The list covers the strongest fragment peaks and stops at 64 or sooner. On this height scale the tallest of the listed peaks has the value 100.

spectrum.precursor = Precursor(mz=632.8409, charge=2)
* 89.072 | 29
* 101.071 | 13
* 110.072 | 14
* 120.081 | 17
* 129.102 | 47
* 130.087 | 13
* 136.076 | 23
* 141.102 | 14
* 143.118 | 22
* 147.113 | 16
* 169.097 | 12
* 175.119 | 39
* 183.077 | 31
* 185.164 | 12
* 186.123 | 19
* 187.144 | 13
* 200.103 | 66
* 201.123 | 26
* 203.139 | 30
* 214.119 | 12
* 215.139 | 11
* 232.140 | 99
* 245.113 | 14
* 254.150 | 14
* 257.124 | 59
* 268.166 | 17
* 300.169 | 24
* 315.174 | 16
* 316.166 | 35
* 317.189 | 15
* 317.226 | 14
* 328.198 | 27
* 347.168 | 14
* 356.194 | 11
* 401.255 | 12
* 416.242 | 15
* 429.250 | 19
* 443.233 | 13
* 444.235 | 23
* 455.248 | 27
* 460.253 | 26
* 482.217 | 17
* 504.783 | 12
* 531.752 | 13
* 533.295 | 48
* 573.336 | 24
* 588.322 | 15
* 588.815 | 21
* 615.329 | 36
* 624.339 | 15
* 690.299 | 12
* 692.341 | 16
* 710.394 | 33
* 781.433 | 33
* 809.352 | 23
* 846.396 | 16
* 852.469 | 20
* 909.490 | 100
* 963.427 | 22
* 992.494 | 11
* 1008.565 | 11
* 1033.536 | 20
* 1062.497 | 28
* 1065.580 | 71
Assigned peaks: y1 +R = 175.119; y2 +G = 232.140; y3 +D = 347.168; y4 +I = 460.253; y5 +I = 573.336; y6 +H = 710.394; y7 +A = 781.433; y8 +A = 852.469; y9 +G = 909.490; y9^2 = 455.248; y10 +V = 1008.565; y10^2 = 504.783; y11 +G = 1065.580; y11^2 = 533.295; b2 +AQ = 200.103; b3 +G = 257.124; b4 +V = 356.194; b8 = 692.341; b11 +IID = 1033.536; y12-H2O^2 = 588.322; y12-NH3^2 = 588.815; b2-NH3 = 183.077; a4 = 328.198; int GVG = 214.119; immonium Q = 101.071; immonium H = 110.072
Interpretation: AQGVGAAHIIDGR (prob. 99%)
PTMs: none
Formula: C53H89N19O17
Precursor mass error: -0.9 ppm
Share of listed intensity explained: 54%
Cleavages seen: 11 of 12
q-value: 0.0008
Cleavage: one end was not made by the enzyme
Order taken from the database: A1-Q2

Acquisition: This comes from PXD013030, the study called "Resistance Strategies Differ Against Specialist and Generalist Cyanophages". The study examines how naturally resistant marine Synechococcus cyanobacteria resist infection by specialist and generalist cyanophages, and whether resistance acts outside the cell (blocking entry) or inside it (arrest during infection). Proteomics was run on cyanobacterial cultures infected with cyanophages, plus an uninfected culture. Sample details: organism: Synechococcus; treatment: cyanophage infection. The digestion used trypsin. The spectra come from Q Exactive, and fragmentation was by HCD.